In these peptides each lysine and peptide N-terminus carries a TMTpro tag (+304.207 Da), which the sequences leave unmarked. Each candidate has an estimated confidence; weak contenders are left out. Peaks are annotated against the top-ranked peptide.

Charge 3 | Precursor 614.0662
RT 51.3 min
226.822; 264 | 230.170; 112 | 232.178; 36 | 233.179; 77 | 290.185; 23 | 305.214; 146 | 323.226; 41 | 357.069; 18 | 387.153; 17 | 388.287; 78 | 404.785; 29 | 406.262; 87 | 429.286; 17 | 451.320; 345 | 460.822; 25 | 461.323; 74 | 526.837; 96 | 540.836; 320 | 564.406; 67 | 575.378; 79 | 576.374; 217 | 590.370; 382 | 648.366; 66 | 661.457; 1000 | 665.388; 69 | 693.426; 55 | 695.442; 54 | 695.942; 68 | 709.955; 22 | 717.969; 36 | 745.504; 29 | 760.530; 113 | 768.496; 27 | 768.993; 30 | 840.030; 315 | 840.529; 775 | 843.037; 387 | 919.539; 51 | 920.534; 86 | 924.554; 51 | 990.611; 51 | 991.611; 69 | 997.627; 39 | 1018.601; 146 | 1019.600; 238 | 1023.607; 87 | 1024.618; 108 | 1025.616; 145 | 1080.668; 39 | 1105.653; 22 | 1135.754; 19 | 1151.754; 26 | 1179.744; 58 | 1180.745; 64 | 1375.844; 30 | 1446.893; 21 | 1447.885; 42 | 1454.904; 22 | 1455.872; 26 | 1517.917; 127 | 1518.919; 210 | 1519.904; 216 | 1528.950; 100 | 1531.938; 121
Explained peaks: y1 +K = 451.32; y2 +L = 564.41; y3 +P = 661.46; y4 +V = 760.53; y7++ +QNK = 717.97; b1 +T = 406.26; b3 +QN = 648.37; b4 +K = 1080.67; b4++ = 540.84; b5 +V = 1179.74; b5++ = 590.37; b7++ +PL = 695.44; tag ion = 305.21; b7++ isotope = 695.94; b5 isotope = 1180.75
Call: TQNKVPLK
Chance of being right: 99%
Modified residues: only the fixed ones
Molecular formula: C65[13C]21H149N15[15N]6O21
Backbone bonds with an ion: 6 of 7
Source protein: Putative membrane protein (Bd3258, Q6MIA8)
Position in protein: 216-223
Organism: Bdellovibrio bacteriovorus
Measured neutral mass: 1839.177 Da

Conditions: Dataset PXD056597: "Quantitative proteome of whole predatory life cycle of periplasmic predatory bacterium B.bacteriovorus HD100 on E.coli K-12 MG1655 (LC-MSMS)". In terms of species, the sample is from Bdellovibrio bacteriovorus HD100. Sample conditions: strain: HD100 and K-12 MG1655; material: cell pellet; genotype: wild type; medium: Ca/HEPES buffer. Enzyme used for proteolysis: trypsin. Instrument of acquisition: Orbitrap Fusion Lumos.